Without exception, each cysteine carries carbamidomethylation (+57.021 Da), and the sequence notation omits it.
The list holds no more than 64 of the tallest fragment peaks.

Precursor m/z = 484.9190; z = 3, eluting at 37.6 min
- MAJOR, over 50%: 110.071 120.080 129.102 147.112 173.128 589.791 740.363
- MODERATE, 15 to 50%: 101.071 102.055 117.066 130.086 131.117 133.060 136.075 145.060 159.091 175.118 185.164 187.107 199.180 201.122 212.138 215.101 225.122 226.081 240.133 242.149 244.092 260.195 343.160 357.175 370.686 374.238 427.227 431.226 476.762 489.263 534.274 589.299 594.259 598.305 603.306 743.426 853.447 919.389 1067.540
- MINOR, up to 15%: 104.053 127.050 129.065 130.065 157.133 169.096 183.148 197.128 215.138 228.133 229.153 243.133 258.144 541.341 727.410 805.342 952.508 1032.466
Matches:
1. GSLQDVLHNDNLK: 99%
PTMs: none
Chemical formula: C61H101N19O22
Calculated mass: 1451.7369 Da
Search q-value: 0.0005
Neutral mass: 1451.735 Da
Order not shown by the fragments: G1-S2
Matched peaks:
mz,ion
147.112,y1+
260.195,y2+
374.238,y3+
489.263,y4+
603.306,y5+
740.363,y6+
370.686,y6++
853.447,y7+
427.227,y7++
952.508,y8+
476.762,y8++
1067.540,y9+
534.274,y9++
598.305,y10++
145.060,b2+
258.144,b3+
129.102,y1-H2O+
130.086,y1-NH3+
589.299,y10-H2O++
589.791,y10-NH3++
127.050,b2-H2O+
240.133,b3-H2O+
117.066,a2+
173.128,int SL-CO
187.107,int DV-CO
201.122,int SL
215.101,int DV
228.133,int NL
242.149,int LQ
244.092,int QD
343.160,int QDV
357.175,int LQD
101.071,imm(Q)
110.071,imm(H)

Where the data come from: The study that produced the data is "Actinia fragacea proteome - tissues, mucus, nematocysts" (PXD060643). Sample: Actinia fragacea. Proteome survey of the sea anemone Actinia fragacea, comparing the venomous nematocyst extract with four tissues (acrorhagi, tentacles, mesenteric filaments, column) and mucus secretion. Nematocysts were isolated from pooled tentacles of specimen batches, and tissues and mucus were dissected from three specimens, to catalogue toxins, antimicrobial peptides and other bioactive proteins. Sample details: extract: SDT buffer protein extract, trypsin digest. The sample was digested using trypsin. Run on Q Exactive HF, fragmented with HCD.